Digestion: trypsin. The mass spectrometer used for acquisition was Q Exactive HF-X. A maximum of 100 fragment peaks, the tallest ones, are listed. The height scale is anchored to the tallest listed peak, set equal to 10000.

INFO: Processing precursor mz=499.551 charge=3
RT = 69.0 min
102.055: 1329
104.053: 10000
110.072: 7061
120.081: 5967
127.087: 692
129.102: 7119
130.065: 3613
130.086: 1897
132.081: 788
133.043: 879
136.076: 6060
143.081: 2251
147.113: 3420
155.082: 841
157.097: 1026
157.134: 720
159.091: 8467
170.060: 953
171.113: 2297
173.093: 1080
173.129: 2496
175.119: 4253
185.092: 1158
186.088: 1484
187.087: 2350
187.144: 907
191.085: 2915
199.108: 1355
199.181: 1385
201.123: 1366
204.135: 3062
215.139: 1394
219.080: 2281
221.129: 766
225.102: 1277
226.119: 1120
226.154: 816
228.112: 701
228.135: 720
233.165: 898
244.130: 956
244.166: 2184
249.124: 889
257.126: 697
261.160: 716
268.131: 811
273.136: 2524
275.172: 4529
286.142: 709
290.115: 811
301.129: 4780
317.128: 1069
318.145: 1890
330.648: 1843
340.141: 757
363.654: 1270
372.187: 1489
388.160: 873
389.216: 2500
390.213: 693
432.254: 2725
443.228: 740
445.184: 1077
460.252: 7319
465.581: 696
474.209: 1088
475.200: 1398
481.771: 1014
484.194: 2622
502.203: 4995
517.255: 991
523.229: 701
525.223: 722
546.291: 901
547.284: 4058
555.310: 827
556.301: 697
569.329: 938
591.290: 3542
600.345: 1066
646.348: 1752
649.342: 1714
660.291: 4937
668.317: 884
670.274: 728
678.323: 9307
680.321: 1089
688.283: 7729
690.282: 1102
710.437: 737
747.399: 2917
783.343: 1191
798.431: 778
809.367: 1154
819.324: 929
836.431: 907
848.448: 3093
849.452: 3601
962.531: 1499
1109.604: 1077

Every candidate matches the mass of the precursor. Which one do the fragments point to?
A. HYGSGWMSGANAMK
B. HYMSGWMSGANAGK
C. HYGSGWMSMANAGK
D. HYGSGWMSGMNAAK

Option: C; peptide: HYGSGWMSMANAGK. Count of matched b and y ions: 9 for A, 6 for B, 13 for C and 9 for D.

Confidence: 99%
Fragment annotation:
147.113 → y1
204.135 → y2
275.172 → y3
389.216 → y4
460.252 → y5
591.290 → y6
678.323 → y7
809.367 → y8
301.129 → b2
445.184 → b4
502.203 → b5
688.283 → b6
819.324 → b7
129.102 → y1-H2O
130.086 → y1-NH3
372.187 → y4-NH3
443.228 → y5-NH3
340.141 → b3-H2O
484.194 → b5-H2O
670.274 → b6-H2O
273.136 → a2
474.209 → a5
660.291 → a6
186.088 → internal AN
191.085 → internal MS-CO
219.080 → internal MS
257.126 → internal ANA
290.115 → internal SMA
317.128 → internal MAN
388.160 → internal GSGW
104.053 → immonium M
110.072 → immonium H
136.076 → immonium Y
159.091 → immonium W